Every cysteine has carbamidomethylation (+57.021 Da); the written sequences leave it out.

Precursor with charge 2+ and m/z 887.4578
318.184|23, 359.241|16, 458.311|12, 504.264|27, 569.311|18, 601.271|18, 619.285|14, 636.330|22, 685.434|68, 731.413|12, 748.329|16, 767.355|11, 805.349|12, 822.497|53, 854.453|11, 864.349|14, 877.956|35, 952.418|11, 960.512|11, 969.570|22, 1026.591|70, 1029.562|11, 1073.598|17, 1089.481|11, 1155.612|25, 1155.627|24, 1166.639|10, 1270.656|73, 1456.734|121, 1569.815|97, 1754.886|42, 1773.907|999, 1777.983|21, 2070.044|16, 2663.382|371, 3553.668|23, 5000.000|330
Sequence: GFLWDEGFHNLVIAR
Probability: 99%
PTMs: none; Calculated mass: 1772.8998 Da; Mass error: +0.7 ppm; Explained intensity: 63%; Cleavages seen: 10 of 14; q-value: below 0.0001; Order not fixed by the main ion series: G1-F2, N10-L11, I13-R15
Fragment assignments: 318.18 b3 | 359.24 y3 | 458.31 y4 | 504.26 b4 | 569.31 y10-H2O++ | 601.27 b5-H2O | 619.29 b5 | 685.43 y6 | 748.33 b6 | 805.35 b7 | 822.50 y7 | 952.42 b8 | 969.57 y8 | 1026.59 y9 | 1089.48 b9 | 1155.63 y10 | 1270.66 y11 | 1456.73 y12 | 1569.82 y13 | 1773.91 parent

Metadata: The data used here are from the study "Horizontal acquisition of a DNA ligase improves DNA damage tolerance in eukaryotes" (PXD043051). The biological source of the sample is Adineta vaga. Sample conditions: material: whole animal soluble protein extract. Enzyme used for proteolysis: trypsin. The mass spectrometer was timsTOF Pro.